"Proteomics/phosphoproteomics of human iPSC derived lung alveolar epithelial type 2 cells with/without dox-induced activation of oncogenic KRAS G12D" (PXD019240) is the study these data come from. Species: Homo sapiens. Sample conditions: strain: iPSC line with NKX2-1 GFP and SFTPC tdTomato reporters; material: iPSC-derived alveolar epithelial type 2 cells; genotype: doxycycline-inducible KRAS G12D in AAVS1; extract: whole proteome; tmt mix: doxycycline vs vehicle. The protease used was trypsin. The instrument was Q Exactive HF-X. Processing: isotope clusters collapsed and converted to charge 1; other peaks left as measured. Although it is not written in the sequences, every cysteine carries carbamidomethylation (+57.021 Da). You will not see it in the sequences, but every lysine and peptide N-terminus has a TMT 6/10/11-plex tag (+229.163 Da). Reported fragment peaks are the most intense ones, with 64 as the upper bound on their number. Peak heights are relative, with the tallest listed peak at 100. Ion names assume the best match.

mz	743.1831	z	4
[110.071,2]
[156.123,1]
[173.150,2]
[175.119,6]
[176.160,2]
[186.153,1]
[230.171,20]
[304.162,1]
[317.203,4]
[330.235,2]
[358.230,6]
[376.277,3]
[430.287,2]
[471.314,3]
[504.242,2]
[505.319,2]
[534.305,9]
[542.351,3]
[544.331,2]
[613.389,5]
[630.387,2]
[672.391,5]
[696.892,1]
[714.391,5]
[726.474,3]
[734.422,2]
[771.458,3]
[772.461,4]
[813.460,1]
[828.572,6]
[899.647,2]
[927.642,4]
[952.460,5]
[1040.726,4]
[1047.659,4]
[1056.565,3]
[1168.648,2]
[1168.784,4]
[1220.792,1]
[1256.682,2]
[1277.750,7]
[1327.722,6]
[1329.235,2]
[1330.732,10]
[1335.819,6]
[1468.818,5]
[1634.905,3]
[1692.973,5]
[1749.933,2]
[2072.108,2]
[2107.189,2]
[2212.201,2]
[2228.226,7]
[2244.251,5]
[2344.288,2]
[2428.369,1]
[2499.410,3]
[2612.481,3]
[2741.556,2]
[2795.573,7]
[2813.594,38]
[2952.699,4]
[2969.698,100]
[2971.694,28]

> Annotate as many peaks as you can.
immonium H (110.071), cleaved tag (230.171), a1+ (330.235), b1+ (358.230), y1+ (376.277), b2+ (471.314), y2+ (505.319), b3+ (542.351), b4+ (613.389), y8++ (696.892), b5+ (726.474), y5+ (1047.659), b7+ (1220.792), y7+ (1277.750), b8+ (1335.819), y10+ (1634.905), b11+ (1692.973), y11+ (1749.933), y12+ (2107.189), y13+ (2244.251), y15+ (2428.369), y16+ (2499.410), y17+ (2612.481), prec+ (2969.698)

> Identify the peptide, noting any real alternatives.
QIAAIHKDLEDTEANKEK - confident, 99%

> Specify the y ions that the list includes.
y1, y2, y5, y7, y8, y10, y11, y12, y13, y15, y16 and y17.

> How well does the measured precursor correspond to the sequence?
Compared with the calculated m/z (743.1824), the error amounts to +0.9 ppm.

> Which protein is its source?
Structural maintenance of chromosomes protein 3 (SMC3, Q9UQE7), residues 412 to 429.

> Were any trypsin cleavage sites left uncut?
No cut occurred after K7 and K16, so the count is 2.